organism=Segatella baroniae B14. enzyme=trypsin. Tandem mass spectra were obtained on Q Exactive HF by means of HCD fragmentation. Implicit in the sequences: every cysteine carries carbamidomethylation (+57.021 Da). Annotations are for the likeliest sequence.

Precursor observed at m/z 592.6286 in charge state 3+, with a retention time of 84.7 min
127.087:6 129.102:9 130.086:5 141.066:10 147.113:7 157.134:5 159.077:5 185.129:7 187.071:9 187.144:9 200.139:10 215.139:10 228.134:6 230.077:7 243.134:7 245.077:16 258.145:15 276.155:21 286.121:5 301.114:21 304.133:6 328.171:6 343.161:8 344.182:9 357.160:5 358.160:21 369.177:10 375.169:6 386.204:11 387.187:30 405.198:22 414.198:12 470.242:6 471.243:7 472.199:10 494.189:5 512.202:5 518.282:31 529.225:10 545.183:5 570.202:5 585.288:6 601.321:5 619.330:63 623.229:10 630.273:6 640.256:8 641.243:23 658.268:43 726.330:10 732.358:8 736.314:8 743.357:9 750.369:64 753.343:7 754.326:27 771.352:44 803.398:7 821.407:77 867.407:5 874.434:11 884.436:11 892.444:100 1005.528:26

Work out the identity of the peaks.
892.44	y8
821.41	y7
750.37	y6
619.33	y5
771.35	b7
658.27	b6
518.28	y4
387.19	y3-H2O
754.33	b7-NH3
1005.53	y9
641.24	b6-NH3
405.20	y3
301.11	b3
276.16	y2
358.16	internal-IDE
245.08	internal-DE
258.15	y2-H2O
414.20	b4
884.44	b8
386.20	a4
874.43	y8-H2O
215.14	internal-TL
200.14	internal-NI-CO
529.23	b5
187.07	b2
187.14	internal-TL-CO
129.10	y1-H2O
344.18	internal-TLE
743.36	a7
343.16	internal-DNI
732.36	y6-H2O
640.26	b6-H2O
230.08	internal-DN
471.24	internal-IDEI
147.11	y1
243.13	internal-EI
753.34	b7-H2O
185.13	internal-IA
803.40	y7-H2O
630.27	a6
228.13	internal-NI
375.17	internal-AAMT
304.13	internal-AMT
512.20	b5-NH3
157.13	internal-IA-CO
159.08	a2
601.32	y5-H2O
130.09	y1-NH3
867.41	b8-NH3
286.12	internal-AMT-H2O

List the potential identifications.
ADNIDEIIAAMTLEEK
Match probability: 0.99
Alternative assignments: none close

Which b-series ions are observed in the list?
b2, b3, b4, b5, b6, b7 and b8.

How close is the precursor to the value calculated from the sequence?
Taking 592.6292 as the calculated m/z, the error equals -1.1 ppm.

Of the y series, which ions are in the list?
y1, y2, y3, y4, y5, y6, y7, y8 and y9.